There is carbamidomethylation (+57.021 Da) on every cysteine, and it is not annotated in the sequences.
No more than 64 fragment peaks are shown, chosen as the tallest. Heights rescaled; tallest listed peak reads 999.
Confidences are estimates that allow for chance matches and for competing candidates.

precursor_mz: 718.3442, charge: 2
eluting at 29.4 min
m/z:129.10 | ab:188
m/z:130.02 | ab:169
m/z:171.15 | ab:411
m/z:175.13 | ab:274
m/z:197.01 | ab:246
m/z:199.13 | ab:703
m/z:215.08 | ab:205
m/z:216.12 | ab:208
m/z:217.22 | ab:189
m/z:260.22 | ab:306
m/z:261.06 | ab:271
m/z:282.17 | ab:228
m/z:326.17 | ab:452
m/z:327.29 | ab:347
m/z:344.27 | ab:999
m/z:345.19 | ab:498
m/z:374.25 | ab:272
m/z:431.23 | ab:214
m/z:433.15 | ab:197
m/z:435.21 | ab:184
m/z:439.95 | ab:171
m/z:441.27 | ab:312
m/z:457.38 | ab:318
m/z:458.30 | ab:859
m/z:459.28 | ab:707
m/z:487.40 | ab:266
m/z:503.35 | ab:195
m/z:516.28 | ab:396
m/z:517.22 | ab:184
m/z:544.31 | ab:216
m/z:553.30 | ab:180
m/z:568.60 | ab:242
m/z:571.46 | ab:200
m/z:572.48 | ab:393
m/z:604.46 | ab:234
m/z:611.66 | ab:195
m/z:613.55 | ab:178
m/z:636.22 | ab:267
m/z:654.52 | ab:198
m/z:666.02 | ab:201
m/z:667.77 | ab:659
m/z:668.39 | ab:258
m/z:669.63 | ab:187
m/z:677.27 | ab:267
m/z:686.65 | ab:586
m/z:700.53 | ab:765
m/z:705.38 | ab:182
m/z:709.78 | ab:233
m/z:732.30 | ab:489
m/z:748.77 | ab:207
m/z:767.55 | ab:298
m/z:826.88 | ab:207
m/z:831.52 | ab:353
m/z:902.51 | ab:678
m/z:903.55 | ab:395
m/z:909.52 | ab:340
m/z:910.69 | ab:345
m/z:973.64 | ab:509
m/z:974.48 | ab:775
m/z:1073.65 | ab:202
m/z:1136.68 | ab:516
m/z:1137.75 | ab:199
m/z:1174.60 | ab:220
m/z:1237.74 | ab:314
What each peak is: y1 (175.13); y4 (572.48); y5 (732.30); y6 (831.52); y7 (902.51); y8 (973.64); y8++ (487.40); y9 (1136.68); y10 (1237.74); b2 (199.13); b3-H2O (282.17); b5-H2O (516.28); a2 (171.15); precursor-H2O++ (709.78); b5-H2O iso1 (517.22); y7 iso1 (903.55); y9 iso1 (1137.75)
What it could be:
- TPTYAAVCM[+15.9949]HIR	0.98
Modified residues: oxidation on M9
Calculated mass: 1434.6748 Da
Error: -0.7 ppm
Backbone bonds with an ion: 8 of 11
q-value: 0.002
Protein match: Glucose-6-phosphate 1-dehydrogenase (TGME49_294200, A0A125YWK7)
Position in protein: 366-377
Taxon: Toxoplasma gondii
Residues whose order the peaks leave open: T1-P2, M9-I11

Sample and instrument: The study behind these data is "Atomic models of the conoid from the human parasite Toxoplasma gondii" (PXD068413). Species of origin: Toxoplasma gondii. The peptides come from proteins digested with trypsin. Measured on Orbitrap Eclipse. Fragment tolerance: 0.5 m/z.